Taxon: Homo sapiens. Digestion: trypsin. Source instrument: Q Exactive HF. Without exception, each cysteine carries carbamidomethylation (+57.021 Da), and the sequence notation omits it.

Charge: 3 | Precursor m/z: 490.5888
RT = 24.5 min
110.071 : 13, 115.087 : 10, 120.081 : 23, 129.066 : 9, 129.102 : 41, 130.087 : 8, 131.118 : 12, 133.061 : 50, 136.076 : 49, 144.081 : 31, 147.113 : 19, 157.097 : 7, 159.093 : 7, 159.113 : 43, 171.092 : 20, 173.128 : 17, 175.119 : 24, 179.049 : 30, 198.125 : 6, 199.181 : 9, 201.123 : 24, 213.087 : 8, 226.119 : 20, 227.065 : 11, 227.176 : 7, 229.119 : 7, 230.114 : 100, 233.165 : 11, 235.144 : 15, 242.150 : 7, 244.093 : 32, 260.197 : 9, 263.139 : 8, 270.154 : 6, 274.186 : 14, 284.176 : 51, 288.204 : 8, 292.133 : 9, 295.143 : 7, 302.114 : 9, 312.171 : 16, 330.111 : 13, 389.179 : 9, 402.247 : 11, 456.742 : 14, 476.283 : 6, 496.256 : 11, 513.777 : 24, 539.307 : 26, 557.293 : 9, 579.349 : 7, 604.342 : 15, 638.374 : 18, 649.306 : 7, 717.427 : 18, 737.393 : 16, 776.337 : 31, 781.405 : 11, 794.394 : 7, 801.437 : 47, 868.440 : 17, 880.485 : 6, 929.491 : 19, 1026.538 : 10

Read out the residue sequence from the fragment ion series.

The precursor m/z of 490.5888 at charge 3+ translates to a neutral mass of 1468.745 Da.

Beginning at water plus a proton (19.018), read the y ions from the C-terminus:
y1 175.119: +156.101 = R
y2 288.204: +113.085 = L/I
y3 402.247: +114.043 = N
y4 539.307: +137.060 = H
y5 638.374: +99.067 = V
y6 801.437: +163.063 = Y
y7 929.491: +128.054 = Q
y8 1026.538: +97.047 = P
From the final y ion to the whole peptide (MH+): 443.21 = a stretch of undetermined residues

The steps fix <443.21>PQYVHNLR, where a mass stands for residues that they leave open. Each L may be isoleucine.

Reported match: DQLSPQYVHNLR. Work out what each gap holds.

443.21 = DQLS (calculated 443.202)
The peptide's calculated mass is 1468.742 Da.

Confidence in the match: 99%
Marked peaks: 110.07 = H immonium, 136.08 = Y immonium, 175.12 = y1+, 227.07 = b2-NH3+, 244.09 = b2+, 270.15 = y4++, 288.20 = y2+, 402.25 = y3+, 456.74 = y7-NH3++, 513.78 = y8++, 539.31 = y4+, 557.29 = y9++, 638.37 = y5+, 801.44 = y6+, 929.49 = y7+, 1026.54 = y8+